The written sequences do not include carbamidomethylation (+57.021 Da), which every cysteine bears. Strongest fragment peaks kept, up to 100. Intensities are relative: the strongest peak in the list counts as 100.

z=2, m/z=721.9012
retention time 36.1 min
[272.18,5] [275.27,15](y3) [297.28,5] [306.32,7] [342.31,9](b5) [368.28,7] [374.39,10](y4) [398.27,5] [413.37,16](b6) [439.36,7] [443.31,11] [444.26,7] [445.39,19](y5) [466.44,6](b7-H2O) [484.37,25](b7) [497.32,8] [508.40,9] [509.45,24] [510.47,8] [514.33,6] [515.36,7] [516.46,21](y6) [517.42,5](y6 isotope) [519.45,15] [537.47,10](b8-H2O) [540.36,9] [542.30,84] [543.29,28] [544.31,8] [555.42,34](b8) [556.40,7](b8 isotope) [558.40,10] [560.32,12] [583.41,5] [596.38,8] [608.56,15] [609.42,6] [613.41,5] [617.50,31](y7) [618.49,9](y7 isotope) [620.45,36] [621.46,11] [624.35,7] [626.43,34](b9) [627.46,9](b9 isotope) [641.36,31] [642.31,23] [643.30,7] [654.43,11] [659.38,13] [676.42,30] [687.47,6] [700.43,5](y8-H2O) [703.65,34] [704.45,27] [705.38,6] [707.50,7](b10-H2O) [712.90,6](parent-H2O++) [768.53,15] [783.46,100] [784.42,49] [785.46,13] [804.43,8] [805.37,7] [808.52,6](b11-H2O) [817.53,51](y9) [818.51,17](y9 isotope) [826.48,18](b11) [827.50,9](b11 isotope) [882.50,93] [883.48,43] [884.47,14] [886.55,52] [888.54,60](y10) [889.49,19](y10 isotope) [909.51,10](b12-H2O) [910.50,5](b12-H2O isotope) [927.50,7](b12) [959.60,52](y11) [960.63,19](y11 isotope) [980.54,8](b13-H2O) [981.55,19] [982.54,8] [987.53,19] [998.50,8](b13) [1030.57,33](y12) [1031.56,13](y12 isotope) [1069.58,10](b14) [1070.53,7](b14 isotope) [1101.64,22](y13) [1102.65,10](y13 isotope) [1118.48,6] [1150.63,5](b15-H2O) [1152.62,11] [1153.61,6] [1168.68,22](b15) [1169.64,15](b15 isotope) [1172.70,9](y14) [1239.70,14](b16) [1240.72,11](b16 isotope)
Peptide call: AAGAAAAAAVTTAAVAGK
Probability: 99%
Modified residues: none | Calculated mass: 1441.7889 Da | Explained intensity: 42% | Backbone bonds with an ion: 12 of 17 | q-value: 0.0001 | Observed mass: 1441.788 Da | Residues whose order the peaks leave open: A1-A4, V10-T11, G17-K18

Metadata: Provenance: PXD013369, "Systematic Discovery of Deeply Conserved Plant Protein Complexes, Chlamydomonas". Sample organism: Chlamydomonas reinhardtii. Sample details: run type: fraction series; material: whole cells; fraction: 50. Protease: trypsin. Fragmentation method: CID. Expect fragment mass errors of up to 0.5 m/z.